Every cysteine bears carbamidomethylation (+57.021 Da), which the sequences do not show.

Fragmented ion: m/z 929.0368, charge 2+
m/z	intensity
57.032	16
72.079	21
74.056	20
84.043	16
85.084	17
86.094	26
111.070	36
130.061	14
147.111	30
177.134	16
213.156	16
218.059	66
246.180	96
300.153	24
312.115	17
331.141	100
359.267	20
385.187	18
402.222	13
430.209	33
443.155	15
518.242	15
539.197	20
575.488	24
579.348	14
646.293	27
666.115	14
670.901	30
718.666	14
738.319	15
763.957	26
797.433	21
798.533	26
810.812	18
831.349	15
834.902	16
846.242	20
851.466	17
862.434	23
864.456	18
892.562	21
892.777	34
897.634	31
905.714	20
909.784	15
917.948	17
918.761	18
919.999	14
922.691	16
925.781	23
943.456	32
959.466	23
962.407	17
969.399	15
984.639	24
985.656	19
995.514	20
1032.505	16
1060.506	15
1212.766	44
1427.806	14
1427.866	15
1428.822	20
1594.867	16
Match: GCIVSQDLSVLNLVIVK - 99%
Elemental formula: C82H145N21O25S
Calculated mass: 1856.0441 Da
Precursor error: +8.0 ppm
Explained intensity: 39%
Cleavages seen: 10 of 16
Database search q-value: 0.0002
Neutral mass: 1856.059 Da
Fragment ions:
72.079	Imm-V
84.043	Imm-Q-NH3
86.094	Imm-L/I
147.111	y1
218.059	b2
246.180	y2
331.141	b3
359.267	y3
430.209	b4
670.901	y12²⁺
763.957	y14²⁺
798.533	y7
984.639	y9
1212.766	y11
1427.866	y13
1594.867	b15-NH3

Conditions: Species sampled: Morus alba. Experimental condition: material: suspension culture cells; extract: total protein, phenol extraction, tryptic digest; time: 48 h. The digest was prepared with trypsin. Spectra were recorded on 6550 iFunnel Q-TOF LC/MS using CID fragmentation.